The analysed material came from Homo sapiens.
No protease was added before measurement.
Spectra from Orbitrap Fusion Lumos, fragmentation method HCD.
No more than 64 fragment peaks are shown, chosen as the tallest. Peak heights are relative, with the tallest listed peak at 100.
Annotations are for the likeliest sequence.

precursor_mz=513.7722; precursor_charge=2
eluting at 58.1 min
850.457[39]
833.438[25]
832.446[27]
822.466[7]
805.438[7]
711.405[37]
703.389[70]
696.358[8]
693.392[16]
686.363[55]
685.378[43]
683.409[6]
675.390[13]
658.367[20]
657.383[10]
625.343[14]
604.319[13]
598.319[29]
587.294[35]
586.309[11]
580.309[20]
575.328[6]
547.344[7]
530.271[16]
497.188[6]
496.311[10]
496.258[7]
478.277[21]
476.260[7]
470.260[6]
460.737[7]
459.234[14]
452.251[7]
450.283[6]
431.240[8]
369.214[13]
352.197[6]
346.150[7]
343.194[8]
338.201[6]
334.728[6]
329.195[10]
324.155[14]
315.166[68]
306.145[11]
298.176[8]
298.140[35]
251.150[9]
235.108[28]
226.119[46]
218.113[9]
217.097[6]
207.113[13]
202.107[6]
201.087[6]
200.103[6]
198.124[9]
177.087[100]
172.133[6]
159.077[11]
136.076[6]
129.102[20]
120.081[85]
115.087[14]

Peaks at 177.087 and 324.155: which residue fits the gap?
Gap: 147.068 | Match: phenylalanine (F) | Residue mass: 147.068

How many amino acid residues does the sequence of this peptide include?
It has 10 residues.

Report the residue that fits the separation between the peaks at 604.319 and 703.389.
Gap: 99.070 | Match: valine (V) | Residue mass: 99.068

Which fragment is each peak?
  120.081 imm F
  159.077 y2-H2O
  177.087 y2
  198.124 a2
  207.113 FS-CO internal
  217.097 FS-H2O internal
  226.119 b2
  235.108 FS internal
  251.150 HI internal
  306.145 y3-H2O
  324.155 y3
  343.194 b7-H2O^2
  346.150 b3-NH3
  352.197 b7^2
  459.234 b4-NH3
  460.737 b9-NH3^2
  476.260 b4
  530.271 b5-NH3
  575.328 PHIAGV internal
  586.309 b6-H2O
  587.294 b6-NH3
  604.319 b6
  675.390 a7
  685.378 b7-H2O
  686.363 b7-NH3
  703.389 b7
  822.466 a8
  832.446 b8-H2O
  833.438 b8-NH3
  850.457 b8

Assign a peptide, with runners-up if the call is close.
QPHIAGVFSA
Conf.: secure
Lower-ranked matches: none in contention